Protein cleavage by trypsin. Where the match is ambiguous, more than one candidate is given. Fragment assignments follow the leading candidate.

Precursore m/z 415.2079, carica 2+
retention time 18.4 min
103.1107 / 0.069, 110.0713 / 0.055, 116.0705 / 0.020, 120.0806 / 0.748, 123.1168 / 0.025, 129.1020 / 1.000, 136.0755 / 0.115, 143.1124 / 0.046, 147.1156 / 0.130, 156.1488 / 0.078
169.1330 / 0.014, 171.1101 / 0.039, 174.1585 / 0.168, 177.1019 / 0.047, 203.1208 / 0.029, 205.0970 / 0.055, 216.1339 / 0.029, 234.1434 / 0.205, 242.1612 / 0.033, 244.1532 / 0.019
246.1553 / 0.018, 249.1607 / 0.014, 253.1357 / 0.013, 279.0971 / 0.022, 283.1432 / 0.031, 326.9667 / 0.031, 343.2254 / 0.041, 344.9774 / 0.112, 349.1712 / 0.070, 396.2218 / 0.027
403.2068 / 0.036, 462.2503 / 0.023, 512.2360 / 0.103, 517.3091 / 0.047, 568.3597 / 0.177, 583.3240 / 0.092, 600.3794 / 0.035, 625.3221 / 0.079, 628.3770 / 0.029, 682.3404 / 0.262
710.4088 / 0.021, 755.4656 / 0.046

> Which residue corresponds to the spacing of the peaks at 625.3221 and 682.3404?
For a gap of 57.0183, the match is glycine (G), with residue mass 57.0215.

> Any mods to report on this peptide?
No, there is none to report.

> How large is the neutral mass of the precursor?
Evaluating 2 × (m/z − 1.00728) gives 828.401 Da.

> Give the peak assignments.
147.1156 → y1 +K
234.1434 → y2 +S
349.1712 → y3 +D
512.2360 → y4 +Y
625.3221 → y5 +L
682.3404 → y6 +G
205.0970 → b2 +FG
129.1020 → y1-H2O
216.1339 → y2-H2O
177.1019 → a2
279.0971 → internal-YD
120.0806 → Imm-F
136.0755 → Imm-Y

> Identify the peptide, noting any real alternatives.
FGLYDSK [99%]

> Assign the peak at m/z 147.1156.
At m/z 147.1156: y1, corresponding to the last residue (K), charge 1+.

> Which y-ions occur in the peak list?
y1, y2, y3, y4, y5 and y6.